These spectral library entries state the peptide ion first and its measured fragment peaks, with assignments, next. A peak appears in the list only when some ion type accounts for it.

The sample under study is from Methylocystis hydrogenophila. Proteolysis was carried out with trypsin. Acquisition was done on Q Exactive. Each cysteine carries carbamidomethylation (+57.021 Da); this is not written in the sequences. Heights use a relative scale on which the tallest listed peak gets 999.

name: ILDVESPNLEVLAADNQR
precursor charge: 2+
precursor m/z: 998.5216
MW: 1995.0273
#mass|relative abundance|assignment
175.119|63|y1
187.108|124|DV-28 internal
199.181|191|a2
212.103|60|PN internal
215.103|76|DV internal
227.175|135|b2
229.118|102|LD internal
316.151|38|VES internal
325.189|41|PNL internal
328.187|54|LDV internal
342.203|550|b3
344.145|114|DVE internal
413.277|136|a4
417.220|205|y3
431.177|51|DVES internal
441.270|79|b4
454.231|73|PNLE internal
457.229|157|LDVE internal
532.248|161|y4
542.317|31|a5
553.300|48|PNLEV internal
570.314|84|b5
603.285|217|y5
639.334|57|b6-18
657.346|56|b6
666.385|40|PNLEVL internal
670.355|64|y12^2+
674.321|367|y6
787.406|333|y7
868.439|32|b8
886.474|226|y8
981.522|39|b9
1015.516|286|y9
1128.601|93|y10
1242.644|73|y11
1339.699|999|y12
1426.729|519|y13
1537.756|62|y14-18
1555.772|342|y14
1654.851|35|y15
1769.868|86|y16
//
Chance of being right: 99%

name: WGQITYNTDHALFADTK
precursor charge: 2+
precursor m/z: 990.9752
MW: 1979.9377
#mass|relative abundance|assignment
136.076|78|immonium Y
147.113|113|y1
159.092|234|immonium W
186.088|129|GQ internal
230.150|87|y2-18
244.109|114|b2
248.160|696|y2
299.171|71|GQI internal
344.170|79|a3
355.140|160|b3-17
363.187|174|y3
372.167|999|b3
434.225|242|y4
457.258|129|a4
485.253|121|b4
563.281|58|y5-18
568.294|83|b5-18
581.292|315|y5
586.295|50|b5
694.375|195|y6
748.856|87|y13^2+
749.351|105|y13^2+ 13C
765.413|182|y7
805.397|100|y14^2+
860.918|94|y15-17^2+
897.933|114|y16^2+
902.474|233|y8
981.969|69|precursor-18^2+
982.468|221|precursor-17^2+
1017.504|141|y9
1118.544|170|y10
1214.573|62|y11-18
1215.569|70|y11-17
1216.563|94|y11-17 13C
1232.593|409|y11
1287.583|109|b11
1395.655|387|y12
1400.660|142|b12
1478.698|90|y13-18
1496.704|656|y13
1547.734|132|b13
1609.781|178|y14
1618.760|55|b14
1716.762|50|b15-17
1733.789|158|b15
//
Chance of being right: 99%

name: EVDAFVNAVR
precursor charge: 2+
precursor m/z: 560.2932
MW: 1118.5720
#mass|relative abundance|assignment
84.045|139|immonium E-18
87.056|143|immonium N
88.040|63|immonium D
102.055|184|a1
120.081|522|immonium F
143.118|83|AV-28 internal
159.076|100|DA-28 internal
171.113|77|AV internal
175.119|315|y1
187.071|74|DA internal
201.123|999|a2
211.107|293|b2-18
229.118|190|b2
274.189|66|y2
326.134|529|b3-18
344.144|79|b3
345.224|76|y3
397.171|258|b4-18
459.267|486|y4
487.264|394|y9-17^2+
558.336|734|y5
705.404|644|y6
776.440|340|y7
891.470|817|y8
973.517|89|y9-17
//
Chance of being right: 99%